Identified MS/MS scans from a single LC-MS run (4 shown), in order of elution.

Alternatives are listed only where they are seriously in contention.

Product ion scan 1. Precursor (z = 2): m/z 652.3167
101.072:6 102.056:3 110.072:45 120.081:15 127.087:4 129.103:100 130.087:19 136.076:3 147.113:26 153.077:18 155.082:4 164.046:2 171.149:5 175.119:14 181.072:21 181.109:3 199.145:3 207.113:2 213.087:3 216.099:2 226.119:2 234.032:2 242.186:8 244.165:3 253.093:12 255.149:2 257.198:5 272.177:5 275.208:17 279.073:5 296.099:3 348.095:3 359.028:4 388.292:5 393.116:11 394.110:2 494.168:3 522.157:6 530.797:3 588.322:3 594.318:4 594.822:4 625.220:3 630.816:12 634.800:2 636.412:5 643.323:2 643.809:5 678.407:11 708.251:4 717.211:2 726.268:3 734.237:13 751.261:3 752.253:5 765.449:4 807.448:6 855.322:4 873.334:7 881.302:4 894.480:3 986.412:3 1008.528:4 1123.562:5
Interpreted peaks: Imm-E at 102.06, Imm-H at 110.07, Imm-F at 120.08, y1-H2O at 129.10, y1-NH3 at 130.09, y1 at 147.11, a1 at 153.08, b1 at 181.07, int(LK) at 242.19, y2-H2O at 257.20, y2 at 275.21, b2 at 296.10, y3 at 388.29, b3-NH3 at 393.12, b4-NH3 at 522.16, y5 at 636.41, parent-NH3 2+ at 643.81, b6-H2O at 751.26, b6-NH3 at 752.25, y6 at 765.45, y8 at 1008.53, y9 at 1123.56
Candidate: (+43.01)-HDNEETFLKK - confident, 99%

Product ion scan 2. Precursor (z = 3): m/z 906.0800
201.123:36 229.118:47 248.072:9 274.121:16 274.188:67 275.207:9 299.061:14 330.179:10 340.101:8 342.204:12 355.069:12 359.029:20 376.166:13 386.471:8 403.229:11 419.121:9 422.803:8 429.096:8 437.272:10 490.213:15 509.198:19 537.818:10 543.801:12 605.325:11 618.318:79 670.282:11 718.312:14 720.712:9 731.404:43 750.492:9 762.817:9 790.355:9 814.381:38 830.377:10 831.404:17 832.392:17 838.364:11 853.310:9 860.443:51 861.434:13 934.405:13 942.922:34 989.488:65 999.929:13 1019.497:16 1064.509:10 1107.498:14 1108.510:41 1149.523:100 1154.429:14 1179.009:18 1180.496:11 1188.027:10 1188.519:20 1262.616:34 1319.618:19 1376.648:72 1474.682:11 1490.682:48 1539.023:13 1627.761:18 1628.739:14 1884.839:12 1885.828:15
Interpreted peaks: a2 at 201.12, b2 at 229.12, int(C(+57.02)S) at 248.07, int(IC(+57.02)) at 274.12, y2 at 274.19, int(SKN) at 330.18, b3 at 342.20, int(C(+57.02)SK) at 376.17, y3 at 403.23, int(C(+57.02)EE) at 419.12, y5 at 618.32, b13-H2O 2+ at 718.31, y6 at 731.40, y14 2+ at 814.38, b7 at 831.40, y7 at 860.44, y16-NH3 2+ at 934.41, y16 2+ at 942.92, y8 at 989.49, y17 2+ at 999.93, y19 2+ at 1107.50, y9 at 1149.52, y20-NH3 2+ at 1179.01, y10 at 1262.62, y11 at 1319.62, y12 at 1376.65, y13 at 1490.68, y14 at 1627.76, y16 at 1884.84, y16 isotope at 1885.83
Candidate: LDIC(+57.02)SKNPC(+57.02)HNGGLC(+57.02)EEISQEVR via the M+1 peak - fairly confident, 90%

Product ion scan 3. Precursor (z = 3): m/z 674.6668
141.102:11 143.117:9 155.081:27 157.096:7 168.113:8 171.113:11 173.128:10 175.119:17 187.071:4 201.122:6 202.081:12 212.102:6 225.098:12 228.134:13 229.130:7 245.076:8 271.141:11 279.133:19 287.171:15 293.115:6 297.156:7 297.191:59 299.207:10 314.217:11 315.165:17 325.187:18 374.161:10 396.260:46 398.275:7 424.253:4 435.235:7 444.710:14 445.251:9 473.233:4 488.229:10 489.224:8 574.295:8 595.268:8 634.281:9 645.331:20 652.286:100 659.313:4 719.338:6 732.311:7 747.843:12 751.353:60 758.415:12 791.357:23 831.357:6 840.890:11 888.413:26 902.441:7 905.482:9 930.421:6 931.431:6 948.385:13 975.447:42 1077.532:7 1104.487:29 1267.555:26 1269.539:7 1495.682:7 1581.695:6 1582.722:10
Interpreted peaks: int(GL-CO) at 143.12, int(VG) at 157.10, int(GL) at 171.11, int(SGG) at 202.08, b2-NH3 at 212.10, int(SH) at 225.10, int(GGL) at 228.13, b2 at 229.13, y2 at 279.13, int(YE) at 293.12, a3 at 314.22, int(SGGL) at 315.17, b3-NH3 at 325.19, int(GC(+57.02)R) at 374.16, b4-NH3 at 424.25, y3 at 435.24, y7 2+ at 444.71, y8 2+ at 488.23, y4 at 595.27, y10 2+ at 634.28, y5 at 652.29, y12 2+ at 719.34, y13 2+ at 747.84, y6 at 751.35, y14 2+ at 791.36, y15 2+ at 840.89, y7 at 888.41, y8 at 975.45, y9 at 1104.49, y10 at 1267.56, y14 at 1581.70
Candidate: (+43.01)-KGLVSGGLYESHVGC(+57.02)RPY - confident, 99%

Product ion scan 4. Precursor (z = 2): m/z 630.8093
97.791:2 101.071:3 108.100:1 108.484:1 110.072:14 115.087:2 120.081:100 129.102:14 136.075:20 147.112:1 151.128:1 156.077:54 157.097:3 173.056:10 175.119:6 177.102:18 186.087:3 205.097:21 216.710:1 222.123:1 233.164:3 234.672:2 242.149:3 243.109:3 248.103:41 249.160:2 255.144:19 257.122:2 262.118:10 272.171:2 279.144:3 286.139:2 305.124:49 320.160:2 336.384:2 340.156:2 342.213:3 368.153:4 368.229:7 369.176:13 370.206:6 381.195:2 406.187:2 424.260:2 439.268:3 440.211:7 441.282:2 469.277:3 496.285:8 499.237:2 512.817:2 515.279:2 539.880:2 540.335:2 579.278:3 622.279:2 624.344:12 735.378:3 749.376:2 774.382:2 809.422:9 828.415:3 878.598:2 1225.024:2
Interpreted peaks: Imm-Q at 101.07, Imm-H at 110.07, Imm-F at 120.08, y1 at 156.08, int(FG-CO) at 177.10, int(GQ) at 186.09, int(FG) at 205.10, int(GAL) at 242.15, int(GQG) at 243.11, b2 at 248.10, y2 at 255.14, int(QGA) at 257.12, int(GFG) at 262.12, b3 at 305.12, y3 at 368.23, y4 at 439.27, y5 at 496.29, y7 at 624.34, y8-NH3 at 735.38, y9 at 809.42
Candidate: (+43.01)-GFGFGQGAGALVH - confident, 99%

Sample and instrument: The sample was prepared from Homo sapiens. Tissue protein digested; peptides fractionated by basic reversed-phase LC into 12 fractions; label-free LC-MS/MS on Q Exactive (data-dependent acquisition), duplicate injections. Experimental condition: material: lung tissue; clinical group: lung squamous cell carcinoma tumor; method: label-free LC-MS/MS, Q Exactive, basic reversed-phase fractionation; fraction: bRPLC fraction 11. Dissociation method: HCD.